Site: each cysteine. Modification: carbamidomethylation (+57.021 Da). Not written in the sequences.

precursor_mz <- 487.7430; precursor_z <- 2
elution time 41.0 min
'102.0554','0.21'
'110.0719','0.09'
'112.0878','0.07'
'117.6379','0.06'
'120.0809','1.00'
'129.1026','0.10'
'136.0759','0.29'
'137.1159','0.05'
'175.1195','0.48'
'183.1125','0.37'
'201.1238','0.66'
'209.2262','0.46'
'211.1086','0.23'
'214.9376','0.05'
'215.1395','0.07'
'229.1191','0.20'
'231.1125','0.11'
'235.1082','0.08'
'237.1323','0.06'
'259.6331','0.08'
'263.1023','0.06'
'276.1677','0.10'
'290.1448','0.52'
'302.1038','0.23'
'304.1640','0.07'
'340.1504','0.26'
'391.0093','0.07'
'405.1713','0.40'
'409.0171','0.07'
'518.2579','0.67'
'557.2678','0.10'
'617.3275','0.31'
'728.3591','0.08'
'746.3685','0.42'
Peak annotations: 102.0554 [a1], 112.0878 [immonium R-NH3], 175.1195 [y1], 201.1238 [a2], 211.1086 [b2-H2O], 229.1191 [b2], 259.6331 [y4 2+], 290.1448 [y2], 340.1504 [b3-H2O], 405.1713 [y3], 518.2579 [y4], 617.3275 [y5], 728.3591 [y6-H2O], 746.3685 [y6]
Likeliest peptide: EVEVIDDR [99%]
Modifications: none | Chemical formula: C40H67N11O17 | Calculated mass: 973.4716 Da | Share of listed intensity explained: 57% | Bonds covered: 6 of 7 | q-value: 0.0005 | Precursor neutral mass: 973.471 Da | Order taken from the database: E1-V2

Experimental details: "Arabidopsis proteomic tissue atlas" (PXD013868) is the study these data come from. Taxon: Arabidopsis thaliana. Experimental condition: strain: Columbia-0; genotype: wild type. The sample was digested using trypsin. Instrument: Q Exactive HF; fragmentation: HCD.